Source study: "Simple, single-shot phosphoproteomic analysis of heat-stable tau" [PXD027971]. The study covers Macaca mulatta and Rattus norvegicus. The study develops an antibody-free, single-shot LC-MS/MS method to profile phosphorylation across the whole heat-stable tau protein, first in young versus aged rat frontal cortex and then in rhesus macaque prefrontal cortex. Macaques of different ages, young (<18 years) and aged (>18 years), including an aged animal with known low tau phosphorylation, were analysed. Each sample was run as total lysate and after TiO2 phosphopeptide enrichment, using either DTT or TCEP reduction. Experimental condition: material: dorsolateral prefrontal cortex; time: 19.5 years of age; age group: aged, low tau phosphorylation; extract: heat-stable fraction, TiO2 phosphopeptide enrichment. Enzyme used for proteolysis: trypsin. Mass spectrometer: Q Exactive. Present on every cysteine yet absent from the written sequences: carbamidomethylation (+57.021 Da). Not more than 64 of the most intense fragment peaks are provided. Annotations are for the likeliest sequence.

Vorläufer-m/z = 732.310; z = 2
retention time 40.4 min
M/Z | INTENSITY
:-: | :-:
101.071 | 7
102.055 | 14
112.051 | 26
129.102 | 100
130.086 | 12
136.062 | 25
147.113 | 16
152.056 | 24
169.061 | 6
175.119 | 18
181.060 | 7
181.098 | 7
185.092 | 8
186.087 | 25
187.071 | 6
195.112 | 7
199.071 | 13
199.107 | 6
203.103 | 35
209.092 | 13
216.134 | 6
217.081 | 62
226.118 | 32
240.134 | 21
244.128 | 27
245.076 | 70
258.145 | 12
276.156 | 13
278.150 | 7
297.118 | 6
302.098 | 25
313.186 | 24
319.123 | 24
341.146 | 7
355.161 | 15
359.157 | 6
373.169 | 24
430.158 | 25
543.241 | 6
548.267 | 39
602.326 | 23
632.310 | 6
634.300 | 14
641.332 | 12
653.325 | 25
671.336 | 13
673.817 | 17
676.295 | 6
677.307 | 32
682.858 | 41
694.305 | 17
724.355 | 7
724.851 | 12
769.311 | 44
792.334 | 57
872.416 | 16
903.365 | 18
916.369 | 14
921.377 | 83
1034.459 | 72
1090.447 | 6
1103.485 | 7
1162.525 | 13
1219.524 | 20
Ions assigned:
imm Q 101.071
imm E 102.055
y1-H2O 129.102
y1-NH3 130.086
y1 147.113
EG-H2O internal 169.061
GQ internal 186.087
EG internal 187.071
a2 217.081
b2 245.076
y2-H2O 258.145
y2 276.156
b3 302.098
b4 430.158
b5 543.241
y5 548.267
y6 677.307
b7-H2O 769.311
y7 792.334
y8-H2O 903.365
y8 921.377
y9 1034.459
y10 1162.525
y11 1219.524
Match: DEGQLEDEGSQEK
Confidence in the match: 99%
Mods: none; Elemental formula: C57H90N16O29; Bonds covered: 9 of 12; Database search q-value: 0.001; Precursor neutral mass: 1462.605 Da